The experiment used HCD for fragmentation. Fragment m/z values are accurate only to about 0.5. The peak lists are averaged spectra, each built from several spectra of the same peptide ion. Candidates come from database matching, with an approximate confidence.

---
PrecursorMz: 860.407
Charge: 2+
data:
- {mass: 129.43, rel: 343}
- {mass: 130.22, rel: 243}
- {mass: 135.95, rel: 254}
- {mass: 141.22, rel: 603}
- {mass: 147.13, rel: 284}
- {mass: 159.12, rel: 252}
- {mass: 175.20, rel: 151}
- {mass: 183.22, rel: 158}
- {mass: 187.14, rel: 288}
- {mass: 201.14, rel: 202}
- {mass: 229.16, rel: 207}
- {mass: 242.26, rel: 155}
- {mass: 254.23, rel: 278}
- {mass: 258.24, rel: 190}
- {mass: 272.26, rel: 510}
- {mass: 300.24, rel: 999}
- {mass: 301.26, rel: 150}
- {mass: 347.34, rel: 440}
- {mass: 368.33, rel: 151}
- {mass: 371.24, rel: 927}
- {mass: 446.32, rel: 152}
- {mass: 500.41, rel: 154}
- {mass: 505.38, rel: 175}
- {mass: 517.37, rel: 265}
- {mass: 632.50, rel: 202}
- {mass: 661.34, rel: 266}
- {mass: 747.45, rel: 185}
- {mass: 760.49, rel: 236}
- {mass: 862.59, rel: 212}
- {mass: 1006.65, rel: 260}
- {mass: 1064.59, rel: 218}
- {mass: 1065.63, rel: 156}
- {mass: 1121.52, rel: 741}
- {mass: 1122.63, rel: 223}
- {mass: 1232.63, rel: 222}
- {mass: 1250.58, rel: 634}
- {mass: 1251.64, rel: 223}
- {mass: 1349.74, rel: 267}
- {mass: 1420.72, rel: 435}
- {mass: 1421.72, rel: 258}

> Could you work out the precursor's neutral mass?
1718.799 Da, obtained as 2 × (m/z − 1.00728).

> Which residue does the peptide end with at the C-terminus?
The residue is lysine (K).

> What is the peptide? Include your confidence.
- LWAVEGSDDDDAVSLK (firm)

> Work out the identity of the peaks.
y1	147.13
imm(W)	159.12
y2-H2O	242.26
a2	272.26
b2	300.24
y3	347.34
b3	371.24
y4	446.32
y5-NH3	500.41
y5	517.37
y6	632.50
y7	747.45
y8	862.59
y10	1064.59
y10 13C	1065.63
y11	1121.52
y11 13C	1122.63
y12-H2O	1232.63
y12	1250.58
y12 13C	1251.64
y13	1349.74
y14	1420.72
y14 13C	1421.72

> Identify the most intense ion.
Identity of m/z 300.24: b2 - the first 2 residues (LW), charge 1+.

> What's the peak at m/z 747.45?
The m/z 747.45 peak is y7, meaning the last 7 residues (DDAVSLK), charge 1+.